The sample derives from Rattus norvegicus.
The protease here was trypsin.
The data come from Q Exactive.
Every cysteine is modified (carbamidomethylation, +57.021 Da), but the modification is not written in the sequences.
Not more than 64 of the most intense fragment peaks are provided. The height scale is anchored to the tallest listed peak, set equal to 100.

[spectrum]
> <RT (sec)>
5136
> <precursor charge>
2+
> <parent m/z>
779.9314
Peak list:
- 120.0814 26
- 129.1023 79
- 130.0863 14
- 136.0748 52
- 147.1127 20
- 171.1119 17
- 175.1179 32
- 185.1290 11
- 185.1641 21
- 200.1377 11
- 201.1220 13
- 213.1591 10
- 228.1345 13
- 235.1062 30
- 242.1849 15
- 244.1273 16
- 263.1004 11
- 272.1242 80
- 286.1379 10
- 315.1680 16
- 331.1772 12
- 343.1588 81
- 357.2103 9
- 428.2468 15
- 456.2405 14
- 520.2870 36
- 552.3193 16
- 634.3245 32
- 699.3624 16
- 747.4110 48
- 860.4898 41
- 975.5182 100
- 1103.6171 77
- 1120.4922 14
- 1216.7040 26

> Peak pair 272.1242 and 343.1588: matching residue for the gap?
Here the gap is 71.0346, a match for alanine (A) with its residue mass of 71.0371.

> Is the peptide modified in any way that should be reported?
Modifications to report: none.

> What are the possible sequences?
GDVALKDIINPTFR
Conf.: 0.99

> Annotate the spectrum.
ion	m/z
immonium F	120.0814
int(VA)	171.1119
y(1)	175.1179
int(AL)	185.1290
int(IN-CO)	200.1377
int(IN)	228.1345
int(LK)	242.1849
a(3)	244.1273
b(3)	272.1242
int(DVA)	286.1379
b(4)	343.1588
int(LKD)	357.2103
a(5)	428.2468
b(5)	456.2405
y(4)	520.2870
y(9)(2+)	552.3193
y(5)	634.3245
b(7)	699.3624
y(6)	747.4110
y(7)	860.4898
y(8)	975.5182
y(9)	1103.6171
y(10)	1216.7040

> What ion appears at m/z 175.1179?
The identity of the m/z 175.1179 peak is y(1): the last residue (R), charge 1+.